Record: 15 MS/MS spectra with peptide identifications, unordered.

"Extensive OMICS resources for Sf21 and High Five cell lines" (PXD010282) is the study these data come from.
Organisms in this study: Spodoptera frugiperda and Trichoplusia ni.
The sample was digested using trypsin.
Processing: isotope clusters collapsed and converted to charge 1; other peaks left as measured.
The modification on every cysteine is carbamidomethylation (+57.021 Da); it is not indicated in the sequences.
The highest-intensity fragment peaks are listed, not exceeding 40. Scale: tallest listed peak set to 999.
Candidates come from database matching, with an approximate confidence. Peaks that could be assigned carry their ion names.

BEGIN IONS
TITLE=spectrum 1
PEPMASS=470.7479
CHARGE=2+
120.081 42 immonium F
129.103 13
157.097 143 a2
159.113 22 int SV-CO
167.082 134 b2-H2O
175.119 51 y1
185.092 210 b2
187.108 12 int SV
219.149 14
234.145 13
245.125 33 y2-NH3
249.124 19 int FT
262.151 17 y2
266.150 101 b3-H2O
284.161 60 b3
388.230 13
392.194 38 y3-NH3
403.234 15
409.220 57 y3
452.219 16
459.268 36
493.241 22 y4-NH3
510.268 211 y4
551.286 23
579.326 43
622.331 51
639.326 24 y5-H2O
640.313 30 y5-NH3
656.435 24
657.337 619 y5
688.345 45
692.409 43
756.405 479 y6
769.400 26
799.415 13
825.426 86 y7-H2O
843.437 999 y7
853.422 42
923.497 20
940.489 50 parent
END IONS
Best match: PSVFTFSR 0.99
Modified residues: none
Molecular formula: C44H65N11O12
Calculated mass: 939.4814 Da
Intensity explained: 88%
Taxon: Trichoplusia ni
Measured neutral mass: 939.481 Da

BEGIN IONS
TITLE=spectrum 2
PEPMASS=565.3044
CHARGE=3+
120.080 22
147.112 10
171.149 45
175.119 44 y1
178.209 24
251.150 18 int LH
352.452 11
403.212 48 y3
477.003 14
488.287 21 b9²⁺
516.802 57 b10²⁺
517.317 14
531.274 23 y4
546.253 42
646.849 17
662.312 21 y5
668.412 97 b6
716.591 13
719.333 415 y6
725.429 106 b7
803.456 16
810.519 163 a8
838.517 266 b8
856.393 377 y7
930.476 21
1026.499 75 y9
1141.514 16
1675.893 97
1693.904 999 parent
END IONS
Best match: RLAIVDGLHGMQPMR 0.99
Modified residues: none
Molecular formula: C72H124N24O19S2
Calculated mass: 1692.8916 Da
Intensity explained: 88%
Measured neutral mass: 1692.891 Da

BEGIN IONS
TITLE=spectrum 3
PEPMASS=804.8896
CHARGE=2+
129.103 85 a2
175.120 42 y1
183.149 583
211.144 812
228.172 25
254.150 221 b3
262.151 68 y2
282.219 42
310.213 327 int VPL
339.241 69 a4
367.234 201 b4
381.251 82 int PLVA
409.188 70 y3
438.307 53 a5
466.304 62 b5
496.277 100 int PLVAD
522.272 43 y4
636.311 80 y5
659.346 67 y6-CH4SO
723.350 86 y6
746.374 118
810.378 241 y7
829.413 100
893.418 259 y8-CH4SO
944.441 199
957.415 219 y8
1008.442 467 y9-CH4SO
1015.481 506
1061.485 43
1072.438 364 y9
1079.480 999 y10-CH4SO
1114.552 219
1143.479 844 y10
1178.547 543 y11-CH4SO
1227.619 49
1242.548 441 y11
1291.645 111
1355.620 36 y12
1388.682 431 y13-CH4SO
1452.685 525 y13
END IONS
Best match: GVPLVADM(ox)SSNIM(ox)SR 0.99
Modified residues: oxidation on M8 and oxidation on M13
Molecular formula: C65H113N19O24S2
Calculated mass: 1607.7647 Da
Intensity explained: 71%
Taxon: Trichoplusia ni
Measured neutral mass: 1607.765 Da

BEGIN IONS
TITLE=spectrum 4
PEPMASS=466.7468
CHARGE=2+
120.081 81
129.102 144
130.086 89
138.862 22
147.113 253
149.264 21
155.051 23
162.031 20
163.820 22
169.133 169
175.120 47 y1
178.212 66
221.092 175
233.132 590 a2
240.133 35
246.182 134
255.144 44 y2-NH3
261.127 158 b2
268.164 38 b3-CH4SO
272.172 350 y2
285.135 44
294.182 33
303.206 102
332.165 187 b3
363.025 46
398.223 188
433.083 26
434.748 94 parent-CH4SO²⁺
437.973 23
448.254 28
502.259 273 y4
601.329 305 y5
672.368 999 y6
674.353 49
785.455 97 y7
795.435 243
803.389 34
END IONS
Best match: M(ox)IAVTEPR 0.99
Modified residues: oxidation on M1
Molecular formula: C39H69N11O13S
Calculated mass: 931.4797 Da
Intensity explained: 61%
Measured neutral mass: 931.479 Da

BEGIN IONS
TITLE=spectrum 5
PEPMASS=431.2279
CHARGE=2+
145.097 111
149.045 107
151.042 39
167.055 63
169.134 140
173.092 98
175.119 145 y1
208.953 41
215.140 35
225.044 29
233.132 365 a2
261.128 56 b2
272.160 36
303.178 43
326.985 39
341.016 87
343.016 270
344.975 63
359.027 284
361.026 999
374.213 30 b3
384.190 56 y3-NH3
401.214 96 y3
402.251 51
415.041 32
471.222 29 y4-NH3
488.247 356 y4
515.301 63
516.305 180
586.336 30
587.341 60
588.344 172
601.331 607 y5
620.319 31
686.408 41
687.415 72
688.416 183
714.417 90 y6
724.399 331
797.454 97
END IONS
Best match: M(ox)IISPER 0.99
Modified residues: oxidation on M1
Molecular formula: C36H64N10O12S
Calculated mass: 860.4426 Da
Intensity explained: 32%
Measured neutral mass: 860.441 Da

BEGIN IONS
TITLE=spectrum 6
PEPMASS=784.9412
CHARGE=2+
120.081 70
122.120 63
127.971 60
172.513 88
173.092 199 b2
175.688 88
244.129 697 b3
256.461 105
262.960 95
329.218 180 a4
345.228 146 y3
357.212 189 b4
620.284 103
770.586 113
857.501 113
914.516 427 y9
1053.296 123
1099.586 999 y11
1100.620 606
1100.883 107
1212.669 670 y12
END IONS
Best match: TAAILGQGNVALDVAR 0.90
Modified residues: none
Molecular formula: C67H117N21O22
Calculated mass: 1567.8682 Da
Intensity explained: 67%
Taxon: Trichoplusia ni
Measured neutral mass: 1567.868 Da

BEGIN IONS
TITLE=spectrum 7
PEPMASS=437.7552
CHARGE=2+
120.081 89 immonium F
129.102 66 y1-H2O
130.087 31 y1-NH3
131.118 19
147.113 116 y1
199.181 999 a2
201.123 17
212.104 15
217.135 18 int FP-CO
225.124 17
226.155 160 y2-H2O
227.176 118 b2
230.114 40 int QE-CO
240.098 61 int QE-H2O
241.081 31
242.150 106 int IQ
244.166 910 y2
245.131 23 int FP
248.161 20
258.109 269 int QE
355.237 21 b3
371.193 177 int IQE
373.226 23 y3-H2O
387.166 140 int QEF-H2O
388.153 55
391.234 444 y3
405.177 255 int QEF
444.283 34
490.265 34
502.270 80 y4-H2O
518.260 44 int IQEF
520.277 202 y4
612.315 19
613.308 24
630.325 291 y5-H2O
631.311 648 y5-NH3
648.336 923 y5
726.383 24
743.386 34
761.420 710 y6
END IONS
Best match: IIQEFPK 0.99
Modified residues: none
Molecular formula: C42H67N9O11
Calculated mass: 873.4960 Da
Intensity explained: 95%
Measured neutral mass: 873.496 Da

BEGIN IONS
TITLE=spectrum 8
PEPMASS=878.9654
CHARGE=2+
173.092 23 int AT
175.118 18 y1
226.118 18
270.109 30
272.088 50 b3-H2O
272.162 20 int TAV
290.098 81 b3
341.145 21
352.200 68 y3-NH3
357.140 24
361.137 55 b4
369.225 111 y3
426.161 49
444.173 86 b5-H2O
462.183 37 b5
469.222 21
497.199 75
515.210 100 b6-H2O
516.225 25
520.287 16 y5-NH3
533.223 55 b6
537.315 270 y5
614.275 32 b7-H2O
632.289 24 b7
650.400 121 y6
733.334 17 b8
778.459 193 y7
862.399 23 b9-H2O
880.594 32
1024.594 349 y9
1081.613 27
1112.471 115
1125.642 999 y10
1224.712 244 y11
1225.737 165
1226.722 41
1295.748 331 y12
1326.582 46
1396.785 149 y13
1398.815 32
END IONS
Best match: SSDATAVTFVQLPAPPR 0.99
Modified residues: none
Molecular formula: C78H125N21O25
Calculated mass: 1755.9155 Da
Intensity explained: 83%
Taxon: Trichoplusia ni
Measured neutral mass: 1755.916 Da

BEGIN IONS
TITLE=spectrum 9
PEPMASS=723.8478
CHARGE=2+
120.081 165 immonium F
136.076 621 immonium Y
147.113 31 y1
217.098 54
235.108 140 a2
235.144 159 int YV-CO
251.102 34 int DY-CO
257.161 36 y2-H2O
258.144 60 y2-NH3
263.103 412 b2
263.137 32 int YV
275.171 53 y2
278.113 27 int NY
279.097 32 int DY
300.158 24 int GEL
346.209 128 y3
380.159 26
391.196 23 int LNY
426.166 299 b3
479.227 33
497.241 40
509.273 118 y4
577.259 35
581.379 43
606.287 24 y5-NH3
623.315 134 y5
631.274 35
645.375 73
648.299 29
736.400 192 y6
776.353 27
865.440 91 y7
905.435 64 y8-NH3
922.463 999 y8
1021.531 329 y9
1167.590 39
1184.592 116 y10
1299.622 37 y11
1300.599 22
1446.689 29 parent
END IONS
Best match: FDYVGELNYAQK 0.99
Modified residues: none
Molecular formula: C67H95N15O21
Calculated mass: 1445.6827 Da
Intensity explained: 91%
Taxon: Trichoplusia ni
Measured neutral mass: 1445.681 Da

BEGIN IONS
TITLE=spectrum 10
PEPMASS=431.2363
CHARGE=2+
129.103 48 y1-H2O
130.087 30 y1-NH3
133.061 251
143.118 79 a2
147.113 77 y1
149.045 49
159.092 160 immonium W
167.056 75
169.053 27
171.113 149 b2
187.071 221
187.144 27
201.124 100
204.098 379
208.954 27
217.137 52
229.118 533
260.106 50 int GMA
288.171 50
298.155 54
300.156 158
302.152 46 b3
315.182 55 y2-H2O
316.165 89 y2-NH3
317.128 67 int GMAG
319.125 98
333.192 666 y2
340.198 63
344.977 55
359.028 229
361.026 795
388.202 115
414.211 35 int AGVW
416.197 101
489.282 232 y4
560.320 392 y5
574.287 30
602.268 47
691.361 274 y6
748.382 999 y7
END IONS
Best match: LGMAGVWK 0.99
Modified residues: none
Molecular formula: C40H64N10O9S
Calculated mass: 860.4578 Da
Intensity explained: 49%
Taxon: Trichoplusia ni
Measured neutral mass: 860.458 Da

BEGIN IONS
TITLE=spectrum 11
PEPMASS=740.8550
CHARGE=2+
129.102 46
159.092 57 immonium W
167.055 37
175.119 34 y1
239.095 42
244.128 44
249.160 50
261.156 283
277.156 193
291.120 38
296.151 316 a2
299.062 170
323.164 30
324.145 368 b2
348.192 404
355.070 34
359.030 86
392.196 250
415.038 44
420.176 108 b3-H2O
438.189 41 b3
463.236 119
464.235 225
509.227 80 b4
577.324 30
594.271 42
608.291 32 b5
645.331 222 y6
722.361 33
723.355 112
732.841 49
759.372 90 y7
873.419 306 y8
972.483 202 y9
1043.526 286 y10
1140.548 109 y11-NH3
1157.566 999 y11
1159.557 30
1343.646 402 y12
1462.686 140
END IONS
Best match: HWNAVNNPSSQAR 0.99
Modified residues: none
Molecular formula: C62H93N23O20
Calculated mass: 1479.6967 Da
Intensity explained: 59%
Taxon: Trichoplusia ni
Measured neutral mass: 1479.695 Da

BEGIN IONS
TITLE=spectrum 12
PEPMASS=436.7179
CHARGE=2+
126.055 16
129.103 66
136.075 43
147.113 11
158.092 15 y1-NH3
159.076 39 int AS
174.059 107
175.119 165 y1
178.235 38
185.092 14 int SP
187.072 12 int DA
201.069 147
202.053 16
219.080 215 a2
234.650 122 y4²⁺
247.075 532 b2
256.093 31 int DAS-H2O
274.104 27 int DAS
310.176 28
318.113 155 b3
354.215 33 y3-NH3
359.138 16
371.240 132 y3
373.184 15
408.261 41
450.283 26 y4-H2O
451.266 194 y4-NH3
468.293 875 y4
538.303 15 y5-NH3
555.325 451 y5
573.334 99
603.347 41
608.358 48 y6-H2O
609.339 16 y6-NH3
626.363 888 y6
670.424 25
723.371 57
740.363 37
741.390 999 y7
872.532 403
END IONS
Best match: MDASPPVR 0.99
Modified residues: none
Molecular formula: C36H61N11O12S
Calculated mass: 871.4222 Da
Intensity explained: 81%
Measured neutral mass: 871.421 Da

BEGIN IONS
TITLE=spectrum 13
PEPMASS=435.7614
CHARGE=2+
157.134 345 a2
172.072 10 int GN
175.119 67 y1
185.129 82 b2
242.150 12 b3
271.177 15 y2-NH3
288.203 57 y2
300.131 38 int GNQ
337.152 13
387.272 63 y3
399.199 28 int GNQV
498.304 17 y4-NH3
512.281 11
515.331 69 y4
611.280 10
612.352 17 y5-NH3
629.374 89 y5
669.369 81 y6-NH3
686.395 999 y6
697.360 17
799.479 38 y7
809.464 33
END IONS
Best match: ALGNQVIR 0.99
Modified residues: none
Molecular formula: C37H67N13O11
Calculated mass: 869.5083 Da
Intensity explained: 96%
Measured neutral mass: 869.508 Da

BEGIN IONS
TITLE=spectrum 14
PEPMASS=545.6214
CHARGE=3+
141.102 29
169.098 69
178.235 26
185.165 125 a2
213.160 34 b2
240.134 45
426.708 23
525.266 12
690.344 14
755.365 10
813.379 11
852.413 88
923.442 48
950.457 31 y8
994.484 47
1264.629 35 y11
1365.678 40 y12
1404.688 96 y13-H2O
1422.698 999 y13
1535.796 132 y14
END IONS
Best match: VIGTASRPETEAFTR 0.90
Modified residues: none
Molecular formula: C70H115N21O24
Calculated mass: 1633.8424 Da
Intensity explained: 78%
Taxon: Trichoplusia ni
Measured neutral mass: 1633.842 Da

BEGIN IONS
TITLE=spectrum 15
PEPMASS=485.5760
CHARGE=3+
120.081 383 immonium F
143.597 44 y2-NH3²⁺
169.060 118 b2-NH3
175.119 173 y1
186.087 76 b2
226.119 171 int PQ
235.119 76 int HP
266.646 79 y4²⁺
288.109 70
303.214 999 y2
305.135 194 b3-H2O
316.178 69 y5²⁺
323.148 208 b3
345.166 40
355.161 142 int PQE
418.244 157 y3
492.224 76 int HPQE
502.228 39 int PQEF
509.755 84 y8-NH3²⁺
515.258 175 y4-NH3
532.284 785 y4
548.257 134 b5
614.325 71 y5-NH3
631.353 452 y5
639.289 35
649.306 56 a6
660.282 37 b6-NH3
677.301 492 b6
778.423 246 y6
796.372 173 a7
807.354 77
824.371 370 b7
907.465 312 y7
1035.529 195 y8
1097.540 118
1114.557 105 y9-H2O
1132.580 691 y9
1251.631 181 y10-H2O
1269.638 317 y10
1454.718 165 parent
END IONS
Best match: GQHPQEFVNDKR 0.99
Modified residues: none
Molecular formula: C62H95N21O20
Calculated mass: 1453.7062 Da
Intensity explained: 96%
Taxon: Trichoplusia ni
Measured neutral mass: 1453.706 Da